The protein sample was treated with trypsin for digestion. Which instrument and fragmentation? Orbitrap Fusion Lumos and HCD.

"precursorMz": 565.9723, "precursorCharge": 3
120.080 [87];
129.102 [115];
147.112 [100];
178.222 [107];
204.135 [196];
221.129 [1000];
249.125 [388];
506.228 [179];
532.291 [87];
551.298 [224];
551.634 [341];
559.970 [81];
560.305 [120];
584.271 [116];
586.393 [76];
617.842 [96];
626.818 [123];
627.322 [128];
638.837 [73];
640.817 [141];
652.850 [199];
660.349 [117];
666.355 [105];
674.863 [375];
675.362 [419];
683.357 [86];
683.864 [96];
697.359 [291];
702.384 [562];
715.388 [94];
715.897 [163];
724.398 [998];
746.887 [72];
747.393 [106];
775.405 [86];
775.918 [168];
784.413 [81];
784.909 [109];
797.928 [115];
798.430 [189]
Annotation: y1 (147.112) | y2 (204.135) | y6 (586.393) | y12^2 (617.842) | y13^2 (674.863) | y14^2 (724.398) | y15^2 (797.928) | y15^3 (532.291) | b2 (249.125) | y1-H2O (129.102) | y13-NH3^2 (666.355) | y14-H2O^2 (715.388) | a2 (221.129) | precursor-H2O^3 (559.970) | imm(F) (120.080) | precursor-H2O^3 13C (560.305) | y13^2 13C (675.362) | y15^2 13C (798.430)
Putative peptide: TFVNITPAEVGILVGK with a calcium ion in place of two protons (+37.947 Da); the site is not settled
Match confidence: 0.40
Observed mass: 1694.895 Da